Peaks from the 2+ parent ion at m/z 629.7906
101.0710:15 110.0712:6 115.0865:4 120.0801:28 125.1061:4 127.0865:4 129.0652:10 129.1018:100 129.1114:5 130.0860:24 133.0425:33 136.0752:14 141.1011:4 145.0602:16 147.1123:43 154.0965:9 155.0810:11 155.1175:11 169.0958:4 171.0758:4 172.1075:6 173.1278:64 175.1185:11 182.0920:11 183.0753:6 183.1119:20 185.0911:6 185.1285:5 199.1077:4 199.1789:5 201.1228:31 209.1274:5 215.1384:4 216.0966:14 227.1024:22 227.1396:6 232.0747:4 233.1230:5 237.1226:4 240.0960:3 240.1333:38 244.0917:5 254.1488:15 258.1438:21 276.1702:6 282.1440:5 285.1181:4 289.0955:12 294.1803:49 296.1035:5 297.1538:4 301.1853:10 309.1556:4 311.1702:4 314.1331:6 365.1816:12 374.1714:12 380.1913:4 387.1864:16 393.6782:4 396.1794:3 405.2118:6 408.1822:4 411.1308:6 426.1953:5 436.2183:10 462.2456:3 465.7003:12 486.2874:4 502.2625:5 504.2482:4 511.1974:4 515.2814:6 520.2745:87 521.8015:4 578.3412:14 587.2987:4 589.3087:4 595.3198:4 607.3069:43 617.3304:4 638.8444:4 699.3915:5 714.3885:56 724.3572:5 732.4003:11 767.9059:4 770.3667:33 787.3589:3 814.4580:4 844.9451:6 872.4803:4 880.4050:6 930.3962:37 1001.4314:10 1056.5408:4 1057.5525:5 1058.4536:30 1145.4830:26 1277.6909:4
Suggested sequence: LSGAC[+57.0215]YSPEFK, 99%
Formula: C56H83N13O18S
Calculated mass: 1257.5700 Da
Protein match: Coatomer subunit alpha (COPA, P53621)
Position in protein: 1187-1197
Organism: Homo sapiens
Observed mass: 1257.567 Da
Explained peaks: 101.0710 is internal GA-CO, 120.0801 is imm. F, 129.0652 is internal GA, 129.1018 is y(1)-H2O, 130.0860 is y(1)-NH3, 133.0425 is imm. C(cam), 136.0752 is imm. Y, 145.0602 is internal SG, 147.1123 is y(1), 173.1278 is a(2), 183.1119 is b(2)-H2O, 185.0911 is internal SP, 199.1077 is internal PE-CO, 201.1228 is b(2), 216.0966 is internal SGA, 227.1024 is internal PE, 232.0747 is internal AC[+57.0215], 240.1333 is b(3)-H2O, 258.1438 is b(3), 276.1702 is y(2)-H2O, 289.0955 is internal GAC[+57.0215], 294.1803 is y(2), 311.1702 is b(4)-H2O, 314.1331 is internal SPE, 374.1714 is internal PEF, 405.2118 is y(3)-H2O, 411.1308 is internal C[+57.0215]YS, 465.7003 is y(7)²⁺, 502.2625 is y(4)-H2O, 520.2745 is y(4), 607.3069 is y(5), 770.3667 is y(6), 930.3962 is y(7), 1001.4314 is y(8), 1058.4536 is y(9), 1145.4830 is y(10)

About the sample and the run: Sampled organism(s): Homo sapiens. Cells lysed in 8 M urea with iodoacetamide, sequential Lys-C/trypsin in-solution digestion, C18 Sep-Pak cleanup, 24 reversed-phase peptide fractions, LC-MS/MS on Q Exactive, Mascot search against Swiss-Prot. Tandem mass spectra were obtained by HCD.